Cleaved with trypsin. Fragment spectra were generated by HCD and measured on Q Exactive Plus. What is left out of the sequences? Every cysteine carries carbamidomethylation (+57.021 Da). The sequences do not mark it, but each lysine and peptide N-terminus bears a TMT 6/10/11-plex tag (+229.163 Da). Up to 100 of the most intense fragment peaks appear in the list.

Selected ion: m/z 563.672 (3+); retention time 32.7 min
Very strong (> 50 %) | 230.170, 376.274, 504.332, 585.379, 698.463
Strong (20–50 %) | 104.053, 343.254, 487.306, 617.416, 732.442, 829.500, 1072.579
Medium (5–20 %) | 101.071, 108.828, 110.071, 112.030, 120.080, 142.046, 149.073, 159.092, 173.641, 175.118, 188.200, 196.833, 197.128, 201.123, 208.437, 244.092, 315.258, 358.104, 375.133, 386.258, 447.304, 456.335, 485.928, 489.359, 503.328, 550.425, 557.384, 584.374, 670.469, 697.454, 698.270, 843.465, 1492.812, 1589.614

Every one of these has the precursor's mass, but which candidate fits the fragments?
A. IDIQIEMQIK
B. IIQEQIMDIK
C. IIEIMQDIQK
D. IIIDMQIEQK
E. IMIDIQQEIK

Best fit: C
Count the b and y ions that match: 5 for A, 4 for B, 10 for C, 4 for D and 3 for E.

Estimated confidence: near certain, 99%
Peak identities: y1 at 376.27, y2 at 504.33, y3 at 617.42, y4 at 732.44, b1 at 343.25, b2 at 456.34, b3 at 585.38, b4 at 698.46, b5 at 829.50, b7 at 1072.58, y2-17 at 487.31, y5-17 at 843.47, a1 at 315.26, a3 at 557.38, a4 at 670.47, int QD at 244.09, int MQD at 375.13, imm(Q) at 101.07, imm(M) at 104.05, whole tag at 230.17